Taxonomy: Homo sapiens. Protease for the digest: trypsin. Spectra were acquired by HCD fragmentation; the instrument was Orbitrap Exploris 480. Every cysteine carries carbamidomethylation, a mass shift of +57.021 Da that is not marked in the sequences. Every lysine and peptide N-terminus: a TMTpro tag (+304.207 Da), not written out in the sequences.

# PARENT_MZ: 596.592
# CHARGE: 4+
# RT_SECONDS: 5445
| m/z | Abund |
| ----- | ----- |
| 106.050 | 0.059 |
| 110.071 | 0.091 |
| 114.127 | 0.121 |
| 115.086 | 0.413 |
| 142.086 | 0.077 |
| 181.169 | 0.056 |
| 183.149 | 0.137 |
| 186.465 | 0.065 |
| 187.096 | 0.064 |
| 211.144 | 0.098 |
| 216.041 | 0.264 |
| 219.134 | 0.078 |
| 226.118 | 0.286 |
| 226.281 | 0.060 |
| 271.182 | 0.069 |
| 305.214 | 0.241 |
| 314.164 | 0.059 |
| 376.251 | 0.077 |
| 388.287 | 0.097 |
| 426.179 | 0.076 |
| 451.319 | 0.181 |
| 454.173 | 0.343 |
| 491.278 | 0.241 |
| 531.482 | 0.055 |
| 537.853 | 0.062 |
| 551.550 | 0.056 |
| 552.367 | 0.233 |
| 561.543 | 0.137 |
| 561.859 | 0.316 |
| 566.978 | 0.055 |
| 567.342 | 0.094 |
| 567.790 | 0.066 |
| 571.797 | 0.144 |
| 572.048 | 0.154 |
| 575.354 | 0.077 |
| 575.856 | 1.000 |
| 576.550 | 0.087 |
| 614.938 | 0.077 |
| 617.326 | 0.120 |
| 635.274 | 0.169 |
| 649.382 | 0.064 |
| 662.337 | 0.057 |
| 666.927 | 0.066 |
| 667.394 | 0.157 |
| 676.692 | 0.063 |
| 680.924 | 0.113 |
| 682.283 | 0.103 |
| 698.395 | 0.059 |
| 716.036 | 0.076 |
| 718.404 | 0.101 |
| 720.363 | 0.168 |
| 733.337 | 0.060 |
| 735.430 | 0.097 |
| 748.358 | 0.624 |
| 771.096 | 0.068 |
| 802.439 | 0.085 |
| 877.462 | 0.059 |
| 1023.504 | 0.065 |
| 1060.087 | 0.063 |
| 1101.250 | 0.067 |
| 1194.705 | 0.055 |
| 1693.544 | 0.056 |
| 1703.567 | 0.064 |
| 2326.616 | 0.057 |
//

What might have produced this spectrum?
ADLNKPLY[Phospho]IDTK (almost certain, 99%)

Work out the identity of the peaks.
b5++	575.856
int. PLY[Phospho]	454.173
imm. Y(ph)	216.041
b2	491.278
whole tag	305.214
y2	552.367
y1	451.319
y3	667.394
y7++	617.326
b7++	680.924
int. PLY[Phospho]ID	682.283
b4	718.404
b5-NH3++	567.342
b8++	802.439
b1	376.251
y5	1023.504
y3-H2O	649.382

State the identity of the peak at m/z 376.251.
m/z 376.251 is identified as b1, representing the first residue (A), charge 1+.

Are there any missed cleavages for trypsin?
No missed sites.

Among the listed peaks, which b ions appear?
b1, b2, b4, b5, b7 and b8.